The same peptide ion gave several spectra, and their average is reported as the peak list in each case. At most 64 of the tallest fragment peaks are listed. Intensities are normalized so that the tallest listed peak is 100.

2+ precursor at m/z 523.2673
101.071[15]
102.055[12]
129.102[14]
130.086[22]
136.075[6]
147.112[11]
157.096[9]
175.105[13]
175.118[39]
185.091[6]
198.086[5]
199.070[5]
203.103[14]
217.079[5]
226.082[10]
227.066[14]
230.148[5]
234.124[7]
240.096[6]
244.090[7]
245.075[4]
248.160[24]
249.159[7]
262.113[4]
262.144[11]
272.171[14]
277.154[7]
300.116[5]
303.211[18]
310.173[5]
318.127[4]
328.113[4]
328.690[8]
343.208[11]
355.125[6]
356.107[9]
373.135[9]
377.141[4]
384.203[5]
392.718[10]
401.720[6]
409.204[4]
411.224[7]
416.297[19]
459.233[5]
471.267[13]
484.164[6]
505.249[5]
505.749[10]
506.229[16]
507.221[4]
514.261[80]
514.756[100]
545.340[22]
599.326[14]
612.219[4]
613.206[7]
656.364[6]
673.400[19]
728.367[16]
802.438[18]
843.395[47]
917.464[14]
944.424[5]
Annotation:
175.118,y(1)
303.211,y(2)
416.297,y(3)
545.340,y(4)
673.400,y(5)
802.438,y(6)
401.720,y(6)^2
917.464,y(7)
459.233,y(7)^2
244.090,b(2)
373.135,b(3)
656.364,y(5)-NH3
328.690,y(5)-NH3^2
392.718,y(6)-H2O^2
226.082,b(2)-H2O
227.066,b(2)-NH3
355.125,b(3)-H2O
356.107,b(3)-NH3
484.164,b(4)-NH3
612.219,b(5)-H2O
613.206,b(5)-NH3
101.071,a(1)
514.261,prec-H2O^2
514.756,prec-NH3^2
217.079,internal-DE-CO
245.075,internal-DE
102.055,imm E
Peptide: QDEQEIKR, near certain
Modifications: none | Chemical formula: C42H72N14O17 | Calculated mass: 1044.5200 Da | Explained intensity: 56% | Cleavages seen: 7 of 7 | Source protein: Chaperone protein TorD (torD, P36662) | Residues: 99-106

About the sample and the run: The sample was prepared from Escherichia coli. Fragmentation type: HCD.